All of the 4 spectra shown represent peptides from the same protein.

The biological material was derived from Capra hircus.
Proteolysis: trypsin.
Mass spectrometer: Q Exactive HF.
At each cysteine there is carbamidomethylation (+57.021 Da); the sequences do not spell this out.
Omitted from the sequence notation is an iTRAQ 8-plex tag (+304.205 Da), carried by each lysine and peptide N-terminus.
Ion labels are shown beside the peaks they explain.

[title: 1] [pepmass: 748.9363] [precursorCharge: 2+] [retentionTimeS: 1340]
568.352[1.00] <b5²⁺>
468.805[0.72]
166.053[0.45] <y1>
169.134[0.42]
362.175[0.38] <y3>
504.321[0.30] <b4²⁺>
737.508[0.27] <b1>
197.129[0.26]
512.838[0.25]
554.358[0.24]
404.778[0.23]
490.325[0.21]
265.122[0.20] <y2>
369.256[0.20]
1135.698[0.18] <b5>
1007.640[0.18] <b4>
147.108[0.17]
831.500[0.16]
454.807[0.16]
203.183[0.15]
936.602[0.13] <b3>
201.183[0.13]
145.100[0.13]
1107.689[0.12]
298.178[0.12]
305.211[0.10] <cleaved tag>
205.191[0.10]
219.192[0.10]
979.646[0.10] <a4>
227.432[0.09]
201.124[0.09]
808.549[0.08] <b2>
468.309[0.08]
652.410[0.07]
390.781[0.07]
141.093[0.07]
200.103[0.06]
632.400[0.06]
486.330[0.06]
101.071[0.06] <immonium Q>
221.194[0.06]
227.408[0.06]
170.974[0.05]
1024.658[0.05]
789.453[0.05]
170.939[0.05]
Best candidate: KAQAQPVM[+15.9949] 0.99

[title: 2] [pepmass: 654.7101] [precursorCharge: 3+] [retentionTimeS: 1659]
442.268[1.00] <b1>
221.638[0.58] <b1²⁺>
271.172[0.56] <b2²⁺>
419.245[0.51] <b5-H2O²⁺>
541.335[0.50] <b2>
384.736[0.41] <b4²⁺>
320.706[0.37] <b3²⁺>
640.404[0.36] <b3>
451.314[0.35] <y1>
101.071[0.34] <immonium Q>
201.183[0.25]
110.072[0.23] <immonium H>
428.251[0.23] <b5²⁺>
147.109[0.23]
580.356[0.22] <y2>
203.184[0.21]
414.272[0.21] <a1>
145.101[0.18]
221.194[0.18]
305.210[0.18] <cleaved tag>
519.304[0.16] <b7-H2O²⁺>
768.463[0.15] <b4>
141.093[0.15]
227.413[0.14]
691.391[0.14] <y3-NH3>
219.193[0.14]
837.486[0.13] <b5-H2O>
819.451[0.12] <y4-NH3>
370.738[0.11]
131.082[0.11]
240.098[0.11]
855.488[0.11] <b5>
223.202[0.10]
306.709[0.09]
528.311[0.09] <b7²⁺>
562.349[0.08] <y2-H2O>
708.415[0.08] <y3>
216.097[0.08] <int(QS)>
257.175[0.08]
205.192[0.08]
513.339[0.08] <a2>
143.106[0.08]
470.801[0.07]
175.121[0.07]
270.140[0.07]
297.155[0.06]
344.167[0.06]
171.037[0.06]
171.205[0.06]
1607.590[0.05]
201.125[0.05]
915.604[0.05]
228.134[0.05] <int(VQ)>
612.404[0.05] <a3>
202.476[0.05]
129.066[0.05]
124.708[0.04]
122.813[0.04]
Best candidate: HVVQSISAQQEK 0.99

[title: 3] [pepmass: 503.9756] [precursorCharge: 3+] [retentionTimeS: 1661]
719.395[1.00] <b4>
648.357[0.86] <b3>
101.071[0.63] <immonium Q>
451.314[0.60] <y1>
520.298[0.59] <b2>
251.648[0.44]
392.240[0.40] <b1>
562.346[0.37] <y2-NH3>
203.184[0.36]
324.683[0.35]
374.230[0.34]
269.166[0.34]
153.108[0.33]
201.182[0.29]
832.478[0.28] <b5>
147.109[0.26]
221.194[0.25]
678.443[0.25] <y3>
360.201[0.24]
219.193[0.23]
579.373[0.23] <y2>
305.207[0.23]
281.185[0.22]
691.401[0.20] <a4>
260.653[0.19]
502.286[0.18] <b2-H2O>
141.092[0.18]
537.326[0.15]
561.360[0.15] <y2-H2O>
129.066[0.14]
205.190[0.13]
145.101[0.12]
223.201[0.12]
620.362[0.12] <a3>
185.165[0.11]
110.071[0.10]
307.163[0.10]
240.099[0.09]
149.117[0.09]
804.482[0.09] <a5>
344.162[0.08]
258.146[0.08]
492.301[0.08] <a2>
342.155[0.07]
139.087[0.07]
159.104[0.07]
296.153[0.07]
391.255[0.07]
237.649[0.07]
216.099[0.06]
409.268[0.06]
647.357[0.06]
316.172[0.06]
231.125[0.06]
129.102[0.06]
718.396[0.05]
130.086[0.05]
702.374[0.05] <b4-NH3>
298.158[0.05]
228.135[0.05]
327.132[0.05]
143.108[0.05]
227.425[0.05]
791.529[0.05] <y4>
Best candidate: SQQALVQK 0.99

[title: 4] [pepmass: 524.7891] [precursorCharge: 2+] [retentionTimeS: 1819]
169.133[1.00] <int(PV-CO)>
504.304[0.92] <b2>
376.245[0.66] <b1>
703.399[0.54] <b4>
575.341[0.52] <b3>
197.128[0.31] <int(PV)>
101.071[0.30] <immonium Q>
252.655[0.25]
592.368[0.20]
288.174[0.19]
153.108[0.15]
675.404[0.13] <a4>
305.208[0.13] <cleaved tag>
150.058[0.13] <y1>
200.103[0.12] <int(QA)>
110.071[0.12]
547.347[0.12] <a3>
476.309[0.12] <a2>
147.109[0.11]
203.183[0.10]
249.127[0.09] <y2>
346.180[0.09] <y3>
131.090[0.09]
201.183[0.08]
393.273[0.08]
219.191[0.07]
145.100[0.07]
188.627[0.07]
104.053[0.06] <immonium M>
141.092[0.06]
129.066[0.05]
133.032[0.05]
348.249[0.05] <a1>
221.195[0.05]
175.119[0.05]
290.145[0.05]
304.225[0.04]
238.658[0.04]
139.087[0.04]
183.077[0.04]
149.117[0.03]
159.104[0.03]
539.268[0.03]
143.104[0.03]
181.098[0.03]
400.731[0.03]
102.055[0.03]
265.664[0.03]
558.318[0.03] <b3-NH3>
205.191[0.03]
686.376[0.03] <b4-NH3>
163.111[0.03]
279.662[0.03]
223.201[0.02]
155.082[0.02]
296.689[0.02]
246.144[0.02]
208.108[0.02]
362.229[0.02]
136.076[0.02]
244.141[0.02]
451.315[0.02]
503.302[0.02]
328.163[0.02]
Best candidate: AQAQPVM 0.98

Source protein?
ATP synthase subunit b (ATP5PB, A0A8C2PBB6).

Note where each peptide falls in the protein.
SQQALVQK (188-195), HVVQSISAQQEK (255-266), KAQAQPVM (282-289), AQAQPVM (283-289).

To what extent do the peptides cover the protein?
The sequence coverage is 28 of 289 residues, equal to 10%.